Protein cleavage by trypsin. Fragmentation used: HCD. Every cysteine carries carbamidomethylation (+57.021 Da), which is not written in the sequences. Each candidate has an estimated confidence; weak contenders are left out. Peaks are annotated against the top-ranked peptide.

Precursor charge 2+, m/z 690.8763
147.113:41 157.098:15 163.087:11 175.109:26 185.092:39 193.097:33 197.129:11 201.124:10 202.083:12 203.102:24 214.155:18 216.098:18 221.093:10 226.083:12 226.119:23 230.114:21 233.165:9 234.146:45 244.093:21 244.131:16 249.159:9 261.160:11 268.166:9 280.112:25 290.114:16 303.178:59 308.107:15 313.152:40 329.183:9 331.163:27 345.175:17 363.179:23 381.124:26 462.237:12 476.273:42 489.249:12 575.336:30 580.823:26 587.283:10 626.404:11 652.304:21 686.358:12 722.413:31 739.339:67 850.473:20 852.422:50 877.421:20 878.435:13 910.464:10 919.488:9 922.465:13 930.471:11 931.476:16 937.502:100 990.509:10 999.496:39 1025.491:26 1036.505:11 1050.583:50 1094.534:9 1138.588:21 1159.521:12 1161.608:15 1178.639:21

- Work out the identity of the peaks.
  y1 147.11 | y2 234.15 | y4 476.27 | y5 575.34 | y6 722.41 | y7 850.47 | y8 937.50 | y9 1050.58 | y10 1178.64 | b2 203.10 | b3 331.16 | y3-H2O 345.18 | y8-H2O 919.49 | y10-NH3 1161.61 | y10-H2O²⁺ 580.82 | b2-H2O 185.09 | b3-H2O 313.15 | a2 175.11 | int(IS) 201.12 | int(SQ) 216.10 | int(TQ) 230.11 | int(QIS) 329.18 | int(SQFV) 462.24

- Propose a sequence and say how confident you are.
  {"TTQISQFVLESK": "near certain"}